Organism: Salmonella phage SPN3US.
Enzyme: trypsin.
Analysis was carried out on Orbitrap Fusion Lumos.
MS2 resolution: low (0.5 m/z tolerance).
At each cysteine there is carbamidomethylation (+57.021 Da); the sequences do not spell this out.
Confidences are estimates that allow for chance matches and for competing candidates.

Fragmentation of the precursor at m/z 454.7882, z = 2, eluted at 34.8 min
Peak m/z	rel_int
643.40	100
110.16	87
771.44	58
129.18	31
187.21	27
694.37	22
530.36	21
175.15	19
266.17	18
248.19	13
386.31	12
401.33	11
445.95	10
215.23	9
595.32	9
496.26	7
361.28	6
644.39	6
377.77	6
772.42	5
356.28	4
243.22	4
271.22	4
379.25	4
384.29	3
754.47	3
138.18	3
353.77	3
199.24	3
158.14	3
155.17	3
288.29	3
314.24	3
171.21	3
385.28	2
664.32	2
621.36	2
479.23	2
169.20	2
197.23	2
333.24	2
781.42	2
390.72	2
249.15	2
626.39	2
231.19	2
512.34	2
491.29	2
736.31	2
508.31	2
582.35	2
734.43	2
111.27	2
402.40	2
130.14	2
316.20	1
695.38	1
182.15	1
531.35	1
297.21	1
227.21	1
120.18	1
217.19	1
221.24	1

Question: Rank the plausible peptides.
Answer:
* HKIELLR (confidence 99%)

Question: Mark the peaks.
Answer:
| m/z | ion |
|---|---|
| 158.14 | y1-NH3 |
| 175.15 | y1 |
| 248.19 | b2-H2O |
| 266.17 | b2 |
| 271.22 | y2-NH3 |
| 288.29 | y2 |
| 361.28 | b3-H2O |
| 379.25 | b3 |
| 384.29 | y3-NH3 |
| 386.31 | y6++ |
| 401.33 | y3 |
| 402.40 | y3 iso1 |
| 445.95 | prec-H2O++ |
| 508.31 | b4 |
| 530.36 | y4 |
| 531.35 | y4 iso1 |
| 621.36 | b5 |
| 643.40 | y5 |
| 644.39 | y5 iso1 |
| 754.47 | y6-NH3 |
| 771.44 | y6 |
| 772.42 | y6 iso1 |

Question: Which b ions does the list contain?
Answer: b2, b3, b4 and b5.

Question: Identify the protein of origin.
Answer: Uncharacterized protein (SPN3US_0162, G5DEQ5), residues 87 to 93.